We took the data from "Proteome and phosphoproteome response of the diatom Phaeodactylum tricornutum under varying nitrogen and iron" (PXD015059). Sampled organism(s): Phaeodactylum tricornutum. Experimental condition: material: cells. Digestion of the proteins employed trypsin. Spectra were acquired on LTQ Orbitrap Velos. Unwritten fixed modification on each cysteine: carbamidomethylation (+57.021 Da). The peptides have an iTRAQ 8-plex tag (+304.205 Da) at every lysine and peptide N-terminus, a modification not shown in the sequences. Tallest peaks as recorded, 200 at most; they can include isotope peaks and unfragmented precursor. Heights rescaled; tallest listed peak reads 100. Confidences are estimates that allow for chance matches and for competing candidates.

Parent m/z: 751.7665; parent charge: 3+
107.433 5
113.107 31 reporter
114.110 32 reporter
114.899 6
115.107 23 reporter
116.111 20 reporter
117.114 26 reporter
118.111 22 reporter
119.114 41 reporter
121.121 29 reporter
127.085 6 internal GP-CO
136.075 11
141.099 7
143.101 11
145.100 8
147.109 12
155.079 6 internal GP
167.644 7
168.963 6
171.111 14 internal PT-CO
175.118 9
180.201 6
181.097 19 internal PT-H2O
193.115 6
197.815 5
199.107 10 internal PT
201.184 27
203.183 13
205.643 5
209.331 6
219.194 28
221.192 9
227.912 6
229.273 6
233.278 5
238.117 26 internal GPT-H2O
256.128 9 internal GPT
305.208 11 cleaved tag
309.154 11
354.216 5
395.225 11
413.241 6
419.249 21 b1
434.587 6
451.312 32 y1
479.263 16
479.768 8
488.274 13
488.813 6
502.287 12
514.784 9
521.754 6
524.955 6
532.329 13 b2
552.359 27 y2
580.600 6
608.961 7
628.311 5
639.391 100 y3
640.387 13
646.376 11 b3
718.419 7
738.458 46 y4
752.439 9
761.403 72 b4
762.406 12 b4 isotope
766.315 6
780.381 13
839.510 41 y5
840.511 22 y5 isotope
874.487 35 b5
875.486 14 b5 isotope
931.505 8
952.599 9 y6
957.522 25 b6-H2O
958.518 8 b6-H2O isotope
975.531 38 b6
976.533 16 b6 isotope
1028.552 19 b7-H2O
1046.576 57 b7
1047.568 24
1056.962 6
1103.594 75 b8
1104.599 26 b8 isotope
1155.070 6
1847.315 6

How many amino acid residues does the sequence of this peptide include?
16 residues in total.

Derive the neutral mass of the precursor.
Neutral mass: 2252.278 Da; formula: (m/z − 1.00728) × 3.

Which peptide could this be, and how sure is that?
NLNDLTAGPTLTVSTK [0.99]

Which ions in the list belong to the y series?
y1, y2, y3, y4, y5 and y6.

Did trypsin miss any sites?
Zero missed sites.

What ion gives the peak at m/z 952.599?
You are looking at y6 at m/z 952.599, which corresponds to the last 6 residues (LTVSTK), charge 1+.

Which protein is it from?
Aldehyde dehydrogenase (PHATRDRAFT_31906, B7FPN7), residues 362 to 377.